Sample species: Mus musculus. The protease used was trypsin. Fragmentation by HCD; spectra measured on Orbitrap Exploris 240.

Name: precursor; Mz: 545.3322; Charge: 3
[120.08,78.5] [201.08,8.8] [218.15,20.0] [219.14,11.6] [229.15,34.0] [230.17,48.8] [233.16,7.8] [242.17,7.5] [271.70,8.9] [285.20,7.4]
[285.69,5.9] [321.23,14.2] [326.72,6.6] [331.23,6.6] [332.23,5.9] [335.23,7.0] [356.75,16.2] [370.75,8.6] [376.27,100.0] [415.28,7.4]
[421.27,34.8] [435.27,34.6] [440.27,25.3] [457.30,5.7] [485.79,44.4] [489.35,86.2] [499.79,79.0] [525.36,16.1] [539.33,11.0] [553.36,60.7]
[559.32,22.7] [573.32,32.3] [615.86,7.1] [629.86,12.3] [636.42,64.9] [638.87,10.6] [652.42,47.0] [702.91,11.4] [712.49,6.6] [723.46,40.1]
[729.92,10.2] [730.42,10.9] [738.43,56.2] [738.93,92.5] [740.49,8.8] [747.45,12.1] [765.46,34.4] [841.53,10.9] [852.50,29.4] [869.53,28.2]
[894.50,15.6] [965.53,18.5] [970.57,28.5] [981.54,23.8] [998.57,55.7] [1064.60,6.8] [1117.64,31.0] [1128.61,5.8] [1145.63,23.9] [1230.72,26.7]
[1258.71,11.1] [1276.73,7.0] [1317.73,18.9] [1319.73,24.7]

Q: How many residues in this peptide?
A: Peptide length = 10 residues.

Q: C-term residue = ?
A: Lysine (K).

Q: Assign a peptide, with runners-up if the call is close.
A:
1) [+229.1629]-ARIVAEEFLK[+229.1629] (0.99)

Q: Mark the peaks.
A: y1 (376.27), y2 (489.35), b7^2+ (499.79), imm. F (120.08), y3 (636.42), b3-NH3 (553.36), b7 (998.57), tag ion (230.17), b4-NH3 (652.42), b5-NH3 (723.46), b6^2+ (435.27), y4 (765.46), b2^2+ (229.15), b8^2+ (573.32), a8 (1117.64), b6-NH3 (852.50), a7 (970.57), b6 (869.53), a9 (1230.72), b2-NH3 (440.27), b8 (1145.63), b7-NH3 (981.54), y6 (965.53), y5 (894.50), b9^2+ (629.86), y4-H2O (747.45), b9 (1258.71), precursor-H2O^3+ (539.33), a6 (841.53), b5 (740.49), int(AE) (201.08), b5^2+ (370.75), b4^2+ (335.23), y7 (1064.60), a5 (712.49), b4-NH3^2+ (326.72), b3^2+ (285.69), b8-NH3 (1128.61), b2 (457.30)

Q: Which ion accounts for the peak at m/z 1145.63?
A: That's b8 at m/z 1145.63, in other words the first 8 residues (ARIVAEEF), charge 1+.

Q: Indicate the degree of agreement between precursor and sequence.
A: Theoretical m/z = 545.3396, thus error = -13.5 ppm.

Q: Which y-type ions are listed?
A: y1, y2, y3, y4, y5, y6 and y7.

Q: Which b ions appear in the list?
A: b2, b3, b4, b5, b6, b7, b8 and b9.